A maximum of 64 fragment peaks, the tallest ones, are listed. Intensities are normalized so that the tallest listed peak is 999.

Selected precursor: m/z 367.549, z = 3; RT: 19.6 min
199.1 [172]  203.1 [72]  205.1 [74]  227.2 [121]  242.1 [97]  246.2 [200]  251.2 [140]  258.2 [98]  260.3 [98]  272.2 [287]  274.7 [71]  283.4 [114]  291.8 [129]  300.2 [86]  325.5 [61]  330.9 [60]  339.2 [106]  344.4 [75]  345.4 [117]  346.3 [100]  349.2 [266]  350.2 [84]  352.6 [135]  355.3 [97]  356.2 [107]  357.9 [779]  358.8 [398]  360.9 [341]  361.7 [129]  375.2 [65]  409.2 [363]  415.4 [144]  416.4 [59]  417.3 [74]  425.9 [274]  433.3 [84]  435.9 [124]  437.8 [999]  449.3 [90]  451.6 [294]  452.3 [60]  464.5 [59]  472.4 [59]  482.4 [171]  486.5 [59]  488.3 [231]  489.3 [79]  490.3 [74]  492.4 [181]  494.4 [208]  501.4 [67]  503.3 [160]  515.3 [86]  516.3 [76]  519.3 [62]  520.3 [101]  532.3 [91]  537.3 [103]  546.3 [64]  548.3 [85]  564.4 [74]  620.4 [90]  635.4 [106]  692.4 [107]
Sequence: HLISLQHPR
Assignment confidence: 99%
Other contenders: nothing close
Modified residues: none
Calculated monoisotopic mass: 1099.6251 Da
Assigned peaks: y3 = 409.2 | y2 = 272.2 | y7(2+) = 425.9 | y8(2+) = 482.4 | b7(2+) = 415.4 | b2 = 251.2 | b6 = 692.4 | y4 = 537.3 | y3(2+) = 205.1 | b5 = 564.4 | b5-H2O = 546.3

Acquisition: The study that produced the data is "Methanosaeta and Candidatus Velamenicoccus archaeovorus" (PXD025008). Conditions of this sample: run type: fraction series; organism: Methanosaeta and Candidatus Velamenicoccus archaeovorus (enrichment culture); material: cells; medium: methanogenic medium with limonene as carbon source; fraction: gel slice 10. The protease here was trypsin. Fragment spectra were generated by CID and measured on LTQ Orbitrap Velos. MS2 resolution: low (0.5 m/z tolerance).